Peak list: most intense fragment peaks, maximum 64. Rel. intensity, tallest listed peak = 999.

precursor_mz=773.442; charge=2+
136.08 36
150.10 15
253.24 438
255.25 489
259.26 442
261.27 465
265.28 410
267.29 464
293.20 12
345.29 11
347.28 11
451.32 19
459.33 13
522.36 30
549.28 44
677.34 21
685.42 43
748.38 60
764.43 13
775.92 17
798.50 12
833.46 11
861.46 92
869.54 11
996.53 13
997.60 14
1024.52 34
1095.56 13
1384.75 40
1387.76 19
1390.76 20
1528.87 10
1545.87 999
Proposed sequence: (+304.21)-EDQALYAK(+304.21)
Assignment confidence: high, 90%
Mods: a TMTpro tag on the N-terminus and a TMTpro tag on K8
Theoretical neutral mass: 1544.8696 Da
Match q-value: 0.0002
Species: Cricetulus griseus
Precursor neutral mass: 1544.869 Da
Order not shown by the fragments: E1-D2
Peak identities: [(136.08, "imm(Y)"), (451.32, "y1"), (522.36, "y2"), (549.28, "b2"), (677.34, "b3"), (685.42, "y3"), (748.38, "b4"), (764.43, "precursor-H2O(2+)"), (798.50, "y4"), (833.46, "a5"), (861.46, "b5"), (869.54, "y5"), (996.53, "a6"), (997.60, "y6"), (1024.52, "b6"), (1095.56, "b7"), (1545.87, "precursor")]

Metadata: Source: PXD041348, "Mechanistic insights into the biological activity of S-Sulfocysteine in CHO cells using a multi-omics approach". The sample derives from Cricetulus griseus. Experimental condition: run type: fraction series; strain: CHO-K1 GS; material: cells; extract: tryptic peptides, high pH reversed-phase fraction; fraction: fraction 2. Protein digestion was performed with trypsin. MS instrument: timsTOF Pro.